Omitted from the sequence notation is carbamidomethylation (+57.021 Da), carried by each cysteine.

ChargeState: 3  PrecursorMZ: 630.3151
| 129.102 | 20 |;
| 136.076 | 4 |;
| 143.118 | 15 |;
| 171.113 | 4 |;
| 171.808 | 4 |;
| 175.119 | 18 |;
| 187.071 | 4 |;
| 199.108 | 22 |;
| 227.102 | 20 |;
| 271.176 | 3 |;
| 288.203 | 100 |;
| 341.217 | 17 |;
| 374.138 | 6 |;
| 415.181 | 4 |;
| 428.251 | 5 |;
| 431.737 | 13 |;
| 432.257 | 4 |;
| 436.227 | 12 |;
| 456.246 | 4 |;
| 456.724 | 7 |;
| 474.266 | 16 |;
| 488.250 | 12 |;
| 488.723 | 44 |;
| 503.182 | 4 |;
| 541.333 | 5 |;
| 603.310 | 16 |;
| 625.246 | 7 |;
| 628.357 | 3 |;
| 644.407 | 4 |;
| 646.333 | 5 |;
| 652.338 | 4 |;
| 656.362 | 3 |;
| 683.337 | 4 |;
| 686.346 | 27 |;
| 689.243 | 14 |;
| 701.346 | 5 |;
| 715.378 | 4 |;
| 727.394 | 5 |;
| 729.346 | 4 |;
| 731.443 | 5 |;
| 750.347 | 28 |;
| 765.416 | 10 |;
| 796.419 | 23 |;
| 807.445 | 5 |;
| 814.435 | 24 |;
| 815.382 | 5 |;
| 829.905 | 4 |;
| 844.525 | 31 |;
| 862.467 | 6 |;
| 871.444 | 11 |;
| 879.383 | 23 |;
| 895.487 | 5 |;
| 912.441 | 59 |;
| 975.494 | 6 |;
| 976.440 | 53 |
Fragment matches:
* 175.119 = y1
* 187.071 = int(GE)
* 199.108 = int(PE-28)
* 227.102 = int(PE)
* 271.176 = y2-17
* 288.203 = y2
* 374.138 = int(PEM[Oxidation])
* 415.181 = int(GEID)
* 428.251 = b4
* 456.724 = y8-64^2+
* 474.266 = y4
* 488.723 = y8^2+
* 503.182 = int(PEM[Oxidation]E)
* 541.333 = b5
* 603.310 = y5
* 656.362 = b6
* 686.346 = y6-64
* 689.243 = int(PEM[Oxidation]EAD)
* 727.394 = b7
* 750.347 = y6
* 796.419 = b8-18
* 814.435 = b8
* 815.382 = y15-18^2+
* 879.383 = y7
* 895.487 = b9-18
* 912.441 = y8-64
* 976.440 = y8
Proposed peptides:
1. LKGEIDASVPEM[Oxidation]EADLR - 99%
Mods: oxidation on M12
Theoretical neutral mass: 1887.9248 Da
Precursor error: -0.7 ppm
Bonds covered: 12 of 16
Source protein: AHNAK nucleoprotein (Ahnak, E9Q616)
Location: 1907-1923
Residues whose order the peaks leave open: L1-E4, A14-D15

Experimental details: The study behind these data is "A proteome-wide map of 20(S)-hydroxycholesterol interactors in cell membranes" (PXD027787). Organism(s): Mus musculus. Conditions of this sample: strain: NIH3T3; material: cell lysate; extract: biotinylated 20(S)-hydroxycholesterol probe pulldown. The sample was digested using trypsin. Peptides were fragmented with HCD.